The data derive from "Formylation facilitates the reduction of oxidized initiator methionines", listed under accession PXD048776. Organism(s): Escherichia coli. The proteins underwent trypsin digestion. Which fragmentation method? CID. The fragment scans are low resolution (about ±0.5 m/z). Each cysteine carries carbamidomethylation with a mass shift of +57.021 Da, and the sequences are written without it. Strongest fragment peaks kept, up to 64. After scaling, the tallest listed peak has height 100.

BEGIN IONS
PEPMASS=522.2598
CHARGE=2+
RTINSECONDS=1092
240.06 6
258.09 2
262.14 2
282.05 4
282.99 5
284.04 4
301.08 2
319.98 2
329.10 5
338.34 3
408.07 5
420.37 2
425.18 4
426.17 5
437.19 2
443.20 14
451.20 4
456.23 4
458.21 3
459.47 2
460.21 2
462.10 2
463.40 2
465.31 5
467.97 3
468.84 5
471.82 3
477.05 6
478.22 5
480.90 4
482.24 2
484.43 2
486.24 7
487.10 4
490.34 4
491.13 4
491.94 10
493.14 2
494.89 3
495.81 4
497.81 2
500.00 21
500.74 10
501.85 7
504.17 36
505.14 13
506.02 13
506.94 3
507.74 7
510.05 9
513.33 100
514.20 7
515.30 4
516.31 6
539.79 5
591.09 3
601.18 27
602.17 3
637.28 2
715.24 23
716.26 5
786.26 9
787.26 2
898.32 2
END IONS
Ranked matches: {"GTVANPNQDK": "98%"}
PTMs: none; Formula: C42H70N14O17; Theoretical neutral mass: 1042.5043 Da; Share of listed intensity explained: 55%; Backbone bonds with an ion: 5 of 9; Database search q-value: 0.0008; Protein: Type I restriction enzyme EcoKI methylase subunit (hsdM, P08957); Protein positions: 360-369; Precursor neutral mass: 1042.505 Da; Stretches of unproven order: G1-V3, N7-Q8, D9-K10
Peak labels: 240.06 [b3-H2O], 258.09 [b3], 262.14 [y2], 329.10 [b4], 425.18 [b5-H2O], 426.17 [b5-NH3], 443.20 [b5 or y8²⁺], 486.24 [y4-H2O], 504.17 [y4], 505.14 [y4 M+1], 513.33 [parent-H2O²⁺], 601.18 [y5], 602.17 [y5 M+1], 637.28 [b7-NH3], 715.24 [y6], 716.26 [y6 M+1], 786.26 [y7], 787.26 [y7 M+1]